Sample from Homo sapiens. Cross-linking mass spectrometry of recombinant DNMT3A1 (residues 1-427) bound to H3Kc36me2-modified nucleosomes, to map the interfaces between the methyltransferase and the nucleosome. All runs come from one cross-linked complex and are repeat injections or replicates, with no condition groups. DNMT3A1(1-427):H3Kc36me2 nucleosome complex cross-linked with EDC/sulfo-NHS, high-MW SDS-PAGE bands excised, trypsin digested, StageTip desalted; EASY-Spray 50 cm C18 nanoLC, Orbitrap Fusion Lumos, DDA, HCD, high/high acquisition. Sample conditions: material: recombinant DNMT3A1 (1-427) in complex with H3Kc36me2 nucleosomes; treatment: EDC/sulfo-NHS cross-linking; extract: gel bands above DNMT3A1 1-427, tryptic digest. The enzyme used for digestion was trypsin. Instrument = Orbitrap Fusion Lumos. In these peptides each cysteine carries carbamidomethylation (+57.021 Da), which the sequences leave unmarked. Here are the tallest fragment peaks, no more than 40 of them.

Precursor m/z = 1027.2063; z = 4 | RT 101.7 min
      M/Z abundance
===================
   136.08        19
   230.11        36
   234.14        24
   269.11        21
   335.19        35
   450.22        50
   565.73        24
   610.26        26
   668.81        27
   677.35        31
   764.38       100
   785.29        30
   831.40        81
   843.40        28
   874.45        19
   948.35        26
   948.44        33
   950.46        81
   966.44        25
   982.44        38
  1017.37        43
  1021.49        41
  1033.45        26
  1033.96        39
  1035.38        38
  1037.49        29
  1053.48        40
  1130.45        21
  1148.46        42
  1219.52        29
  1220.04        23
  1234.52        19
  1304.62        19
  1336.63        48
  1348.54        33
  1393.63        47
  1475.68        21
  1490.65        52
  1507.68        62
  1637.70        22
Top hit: HMNADTDYSIAEAAFNKGETAM(+15.99)TINGPWAW(+31.99)SNIDTSK [45%] / HMNADTDYSIAEAAFNKGETAM(+15.99)TINGPW(+31.99)AWSNIDTSK [40%] / none of these [15%]
The site of the modification is ambiguous.
Species: Escherichia coli
Fragment ions for the leading candidate: imm Y = 136.08, y2+ = 234.14, b2+ = 269.11, y3+ = 335.19, y4+ = 450.22, b10-H2O++ = 565.73, b11++ = 610.26, y11++ = 668.81, y6+ = 677.35, y7+ = 764.38, b7+ = 785.29, b8+ = 948.35, y8+ = 982.44, b9-H2O+ = 1017.37, b19++ = 1033.45, b9+ = 1035.38, y9+ = 1053.48, b10-H2O+ = 1130.45, b10+ = 1148.46, b23-H2O++ = 1234.52, y11+ = 1336.63, b12+ = 1348.54, y12+ = 1393.63, y13+ = 1507.68, b15+ = 1637.70